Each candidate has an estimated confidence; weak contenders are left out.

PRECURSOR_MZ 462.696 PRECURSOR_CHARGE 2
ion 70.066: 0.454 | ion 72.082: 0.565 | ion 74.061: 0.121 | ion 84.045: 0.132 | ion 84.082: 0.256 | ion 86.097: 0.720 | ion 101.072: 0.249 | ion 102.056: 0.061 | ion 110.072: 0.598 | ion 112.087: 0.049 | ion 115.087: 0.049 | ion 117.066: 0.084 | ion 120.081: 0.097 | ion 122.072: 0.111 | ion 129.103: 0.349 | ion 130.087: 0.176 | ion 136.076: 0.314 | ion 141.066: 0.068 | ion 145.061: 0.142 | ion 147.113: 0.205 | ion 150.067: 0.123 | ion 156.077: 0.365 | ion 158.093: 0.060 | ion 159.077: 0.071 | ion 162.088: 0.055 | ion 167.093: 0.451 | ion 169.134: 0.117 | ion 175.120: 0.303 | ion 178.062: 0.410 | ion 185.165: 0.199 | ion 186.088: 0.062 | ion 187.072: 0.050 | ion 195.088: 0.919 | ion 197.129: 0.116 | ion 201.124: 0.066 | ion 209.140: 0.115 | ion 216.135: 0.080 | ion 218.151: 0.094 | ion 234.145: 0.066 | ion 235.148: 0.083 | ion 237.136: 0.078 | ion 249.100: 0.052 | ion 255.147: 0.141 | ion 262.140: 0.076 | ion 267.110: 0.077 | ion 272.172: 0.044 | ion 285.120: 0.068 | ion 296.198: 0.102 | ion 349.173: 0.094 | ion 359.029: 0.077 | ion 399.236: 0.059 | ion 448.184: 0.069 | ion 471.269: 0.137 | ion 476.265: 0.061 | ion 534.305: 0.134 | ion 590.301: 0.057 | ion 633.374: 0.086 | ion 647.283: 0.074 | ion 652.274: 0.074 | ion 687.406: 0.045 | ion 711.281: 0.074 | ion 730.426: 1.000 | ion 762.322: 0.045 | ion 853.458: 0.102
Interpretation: SGQGFYEH, probability 0.98
Formula: C41H53N11O14
Bonds covered: 5 of 7
Taxon: Streptomyces rimosus
Neutral mass: 923.377 Da
Peak annotations: imm E-H2O (84.05), imm Q (101.07), imm E (102.06), imm H (110.07), a2 (117.07), imm F (120.08), imm Y (136.08), b2 (145.06), y1 (156.08), y2-H2O (267.11), y2 (285.12), y3 (448.18), y5 (652.27), y6-H2O (762.32)

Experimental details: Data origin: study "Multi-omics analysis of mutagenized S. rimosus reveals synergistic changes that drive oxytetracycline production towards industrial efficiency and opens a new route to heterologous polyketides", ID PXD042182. Taxon: Streptomyces rimosus subsp. rimosus. Proteins were digested with trypsin. Recorded on Q Exactive HF. Fragment m/z values are singly charged equivalents where a charge could be assigned, and as recorded otherwise.